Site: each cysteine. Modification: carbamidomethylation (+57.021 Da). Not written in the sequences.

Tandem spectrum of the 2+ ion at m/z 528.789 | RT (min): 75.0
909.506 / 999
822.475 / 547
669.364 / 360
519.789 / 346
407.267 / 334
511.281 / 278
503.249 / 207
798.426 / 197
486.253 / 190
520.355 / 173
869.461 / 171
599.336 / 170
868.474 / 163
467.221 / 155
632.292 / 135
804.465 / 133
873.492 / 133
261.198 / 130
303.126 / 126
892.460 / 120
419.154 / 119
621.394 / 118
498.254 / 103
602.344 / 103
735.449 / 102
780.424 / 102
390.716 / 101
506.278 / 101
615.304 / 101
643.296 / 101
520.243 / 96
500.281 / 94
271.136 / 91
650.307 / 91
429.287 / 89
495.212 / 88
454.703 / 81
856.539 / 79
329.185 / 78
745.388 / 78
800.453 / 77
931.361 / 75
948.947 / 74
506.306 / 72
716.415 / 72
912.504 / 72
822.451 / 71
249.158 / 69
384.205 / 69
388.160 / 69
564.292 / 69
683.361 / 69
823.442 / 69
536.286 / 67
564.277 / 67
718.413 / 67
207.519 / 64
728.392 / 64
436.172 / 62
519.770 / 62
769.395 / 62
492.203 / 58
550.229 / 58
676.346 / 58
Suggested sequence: FSSNTLFLK 99%
Calculated mass: 1055.5651 Da | Matched intensity: 39% | Bond coverage: 6 of 8 | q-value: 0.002 | Measured neutral mass: 1055.563 Da | Cleavage: one end was not made by the enzyme
Interpreted peaks: internal-NTL at 329.19 | y3 at 407.27 | b4-NH3 at 419.15 | p-H2O++ at 519.79 | y4 at 520.36 | y5 at 621.39 | b6-H2O at 632.29 | b6 at 650.31 | y6-NH3 at 718.41 | y6 at 735.45 | y7-H2O at 804.47 | y7 at 822.48 | b8-H2O at 892.46 | y8 at 909.51

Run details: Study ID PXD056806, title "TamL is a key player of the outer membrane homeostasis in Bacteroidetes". The sample was prepared from Flavobacterium johnsoniae. Sample conditions: medium: CYE medium. Digestion protease: trypsin. The data come from timsTOF Pro.